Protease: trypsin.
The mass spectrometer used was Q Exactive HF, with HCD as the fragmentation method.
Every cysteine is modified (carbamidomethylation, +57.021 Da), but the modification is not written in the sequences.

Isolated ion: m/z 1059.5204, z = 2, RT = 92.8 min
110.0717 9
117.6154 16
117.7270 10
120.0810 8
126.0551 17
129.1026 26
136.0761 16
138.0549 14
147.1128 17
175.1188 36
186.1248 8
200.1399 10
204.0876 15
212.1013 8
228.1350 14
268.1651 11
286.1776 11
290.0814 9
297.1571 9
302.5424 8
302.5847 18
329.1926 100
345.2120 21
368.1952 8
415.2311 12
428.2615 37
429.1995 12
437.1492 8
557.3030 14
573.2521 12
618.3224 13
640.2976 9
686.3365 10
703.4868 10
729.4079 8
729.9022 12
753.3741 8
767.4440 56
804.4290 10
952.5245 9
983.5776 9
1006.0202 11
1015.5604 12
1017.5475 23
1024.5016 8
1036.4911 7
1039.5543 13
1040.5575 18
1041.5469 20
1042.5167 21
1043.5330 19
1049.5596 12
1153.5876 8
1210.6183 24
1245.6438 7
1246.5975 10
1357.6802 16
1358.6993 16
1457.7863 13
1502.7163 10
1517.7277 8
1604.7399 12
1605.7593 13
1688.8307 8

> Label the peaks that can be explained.
mz,ion
120.0810,F immonium
175.1188,y1
268.1651,b3-H2O
286.1776,b3
329.1926,y3
428.2615,y4
557.3030,y5
767.4440,y7
952.5245,y9
1039.5543,y10
1153.5876,y11
1210.6183,y12
1357.6802,y13
1517.7277,y14
1604.7399,y15

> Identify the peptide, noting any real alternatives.
IATVESCFGNSGQPLEVPGR (very high, 99%)

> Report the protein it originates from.
E3 ubiquitin-protein ligase Topors (GEV33_012156, A0A8J6HAS3), residues 2116 to 2135.